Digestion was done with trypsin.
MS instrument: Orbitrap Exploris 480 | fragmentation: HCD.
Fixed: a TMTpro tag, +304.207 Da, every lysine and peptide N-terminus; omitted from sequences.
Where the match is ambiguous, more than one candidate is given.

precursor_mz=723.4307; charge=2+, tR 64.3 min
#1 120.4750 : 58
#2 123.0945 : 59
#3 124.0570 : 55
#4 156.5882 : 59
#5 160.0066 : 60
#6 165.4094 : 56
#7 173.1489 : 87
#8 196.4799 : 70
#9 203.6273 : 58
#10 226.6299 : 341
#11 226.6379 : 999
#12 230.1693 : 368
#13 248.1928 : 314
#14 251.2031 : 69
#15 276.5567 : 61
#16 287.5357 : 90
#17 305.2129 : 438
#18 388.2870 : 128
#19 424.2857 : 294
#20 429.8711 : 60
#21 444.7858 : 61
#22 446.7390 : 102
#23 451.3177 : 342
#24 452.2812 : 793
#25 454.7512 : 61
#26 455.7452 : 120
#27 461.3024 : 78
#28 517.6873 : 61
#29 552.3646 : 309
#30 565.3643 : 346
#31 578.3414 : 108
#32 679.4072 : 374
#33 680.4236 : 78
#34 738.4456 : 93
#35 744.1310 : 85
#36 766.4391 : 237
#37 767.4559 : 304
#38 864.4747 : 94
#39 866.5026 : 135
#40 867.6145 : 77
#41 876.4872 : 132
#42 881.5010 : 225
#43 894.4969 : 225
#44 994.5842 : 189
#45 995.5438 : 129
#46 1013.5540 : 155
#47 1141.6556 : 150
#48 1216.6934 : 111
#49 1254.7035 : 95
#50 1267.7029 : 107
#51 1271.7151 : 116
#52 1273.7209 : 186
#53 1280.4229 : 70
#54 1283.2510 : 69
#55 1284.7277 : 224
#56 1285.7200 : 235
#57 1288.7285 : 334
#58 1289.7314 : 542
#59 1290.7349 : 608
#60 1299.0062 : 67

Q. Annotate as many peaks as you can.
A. 451.3177: y1 | 552.3646: y2 | 680.4236: y3 | 767.4559: y4 | 881.5010: y5 | 994.5842: y6 | 452.2812: b1 | 565.3643: b2 | 679.4072: b3 | 766.4391: b4 | 894.4969: b5 | 995.5438: b6 | 864.4747: y5-NH3 | 876.4872: b5-H2O | 424.2857: a1 | 738.4456: a4 | 866.5026: a5 | 305.2129: intact tag

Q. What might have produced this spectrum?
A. {"FLNSQTK": 0.99}